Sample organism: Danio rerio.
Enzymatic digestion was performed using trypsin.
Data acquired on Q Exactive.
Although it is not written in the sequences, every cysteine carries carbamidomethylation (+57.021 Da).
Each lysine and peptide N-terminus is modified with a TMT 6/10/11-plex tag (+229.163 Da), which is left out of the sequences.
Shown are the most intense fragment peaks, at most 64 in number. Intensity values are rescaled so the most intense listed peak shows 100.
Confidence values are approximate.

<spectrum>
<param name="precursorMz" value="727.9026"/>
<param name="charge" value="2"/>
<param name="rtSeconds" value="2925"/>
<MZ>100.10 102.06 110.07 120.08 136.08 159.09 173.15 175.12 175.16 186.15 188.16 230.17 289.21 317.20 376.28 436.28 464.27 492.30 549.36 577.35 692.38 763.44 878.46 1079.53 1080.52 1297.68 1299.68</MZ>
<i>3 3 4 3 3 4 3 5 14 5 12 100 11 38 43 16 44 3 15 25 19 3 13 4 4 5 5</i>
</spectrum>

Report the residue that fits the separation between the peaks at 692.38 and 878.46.
The spacing of 186.08 matches tryptophan (W), whose residue mass is 186.08.

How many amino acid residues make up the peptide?
It has 8 residues.

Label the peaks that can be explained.
376.28: y1 +K, 692.38: y4 +NSD, 878.46: y5 +W, 317.20: b1 +S, 464.27: b2 +F, 577.35: b3 +I, 763.44: b4 +W, 1079.53: b7 +NSD, 289.21: a1, 436.28: a2, 549.36: a3, 120.08: immonium F, 159.09: immonium W, 230.17: intact tag

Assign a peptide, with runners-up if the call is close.
SFIWNSDK
Reliability: 99%

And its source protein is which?
Sodium/potassium-transporting ATPase subunit beta (atp1b1a, Q6NYH5), residues 13 to 20.

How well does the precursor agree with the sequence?
We calculate m/z 727.9058, so the error is -4.4 ppm.

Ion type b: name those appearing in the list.
b1, b2, b3, b4 and b7.